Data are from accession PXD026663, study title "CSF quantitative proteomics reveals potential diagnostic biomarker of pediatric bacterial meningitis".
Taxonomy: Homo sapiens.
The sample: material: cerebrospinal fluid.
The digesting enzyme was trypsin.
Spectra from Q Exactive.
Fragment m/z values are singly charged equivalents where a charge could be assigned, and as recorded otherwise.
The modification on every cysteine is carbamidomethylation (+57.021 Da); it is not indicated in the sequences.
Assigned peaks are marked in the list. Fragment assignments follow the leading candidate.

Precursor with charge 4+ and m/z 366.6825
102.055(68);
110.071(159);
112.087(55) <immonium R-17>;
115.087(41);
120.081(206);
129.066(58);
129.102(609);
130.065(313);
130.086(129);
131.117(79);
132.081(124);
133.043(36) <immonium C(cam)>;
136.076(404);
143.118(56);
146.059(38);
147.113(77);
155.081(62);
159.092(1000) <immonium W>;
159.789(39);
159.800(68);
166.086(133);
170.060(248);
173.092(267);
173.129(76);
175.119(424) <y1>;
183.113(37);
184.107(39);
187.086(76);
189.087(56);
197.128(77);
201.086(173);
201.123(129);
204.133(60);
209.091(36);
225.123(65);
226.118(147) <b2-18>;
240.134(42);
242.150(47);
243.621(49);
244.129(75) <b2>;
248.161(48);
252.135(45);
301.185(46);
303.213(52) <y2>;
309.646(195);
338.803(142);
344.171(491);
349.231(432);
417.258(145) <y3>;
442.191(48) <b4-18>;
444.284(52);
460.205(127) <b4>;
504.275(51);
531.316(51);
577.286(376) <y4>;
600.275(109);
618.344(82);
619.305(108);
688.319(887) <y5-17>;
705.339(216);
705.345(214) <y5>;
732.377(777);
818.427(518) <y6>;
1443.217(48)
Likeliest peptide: DKDTWIQCNKR
Estimated confidence: confident, 99%
Elemental formula: C61H98N20O20S
Theoretical neutral mass: 1462.6987 Da
Precursor mass error: +1.5 ppm
Bonds covered: 8 of 10
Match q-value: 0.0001
Source protein: Disintegrin and metalloproteinase domain-containing protein 22 (ADAM22, Q9P0K1)
Residues: 586-596
Taxon: Homo sapiens
Stretches of unproven order: D1-K2, D3-T4